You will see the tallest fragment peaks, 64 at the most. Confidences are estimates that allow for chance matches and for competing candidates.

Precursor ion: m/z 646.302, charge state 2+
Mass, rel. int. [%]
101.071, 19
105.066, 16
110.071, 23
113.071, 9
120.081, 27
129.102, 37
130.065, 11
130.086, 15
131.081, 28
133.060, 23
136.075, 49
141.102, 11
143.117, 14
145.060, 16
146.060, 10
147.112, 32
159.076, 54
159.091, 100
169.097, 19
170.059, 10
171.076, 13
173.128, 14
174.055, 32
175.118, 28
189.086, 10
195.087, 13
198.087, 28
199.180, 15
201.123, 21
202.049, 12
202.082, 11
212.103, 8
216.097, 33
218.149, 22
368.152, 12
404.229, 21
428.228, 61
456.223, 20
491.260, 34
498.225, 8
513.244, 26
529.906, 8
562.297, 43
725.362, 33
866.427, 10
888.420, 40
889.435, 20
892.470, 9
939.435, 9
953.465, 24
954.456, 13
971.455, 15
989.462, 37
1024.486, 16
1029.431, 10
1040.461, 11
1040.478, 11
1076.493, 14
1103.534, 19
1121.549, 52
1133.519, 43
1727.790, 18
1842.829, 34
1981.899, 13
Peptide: ASGSTYYASWAK (99%)
Formula: C59H82N14O19
Share of listed intensity explained: 50%
Bond coverage: 10 of 11
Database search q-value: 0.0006
Measured neutral mass: 1290.589 Da
Order taken from the database: A1-S2
Ions assigned:
| m/z | ion |
|---|---|
| 159.091 | Imm-W |
| 159.076 | b2 |
| 136.075 | Imm-Y |
| 562.297 | y5 |
| 1133.519 | y10 |
| 888.420 | y7 |
| 989.462 | y8 |
| 129.102 | y1-H2O |
| 491.260 | y4 |
| 216.097 | b3 |
| 725.362 | y6 |
| 147.112 | y1 |
| 131.081 | a2 |
| 198.087 | b3-H2O |
| 218.149 | y2 |
| 404.229 | y3 |
| 201.123 | y2-NH3 |
| 145.060 | internal SG |
| 130.086 | y1-NH3 |
| 971.455 | y8-H2O |
| 1076.493 | y9 |
| 171.076 | internal ST-H2O |
| 189.086 | internal ST |

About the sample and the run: Species of origin: Homo sapiens. Proteins were subjected to digestion with trypsin. Source instrument: Q Exactive. Peaks come from MaxQuant's processed lists, in which most multiply charged fragments are given as 1+.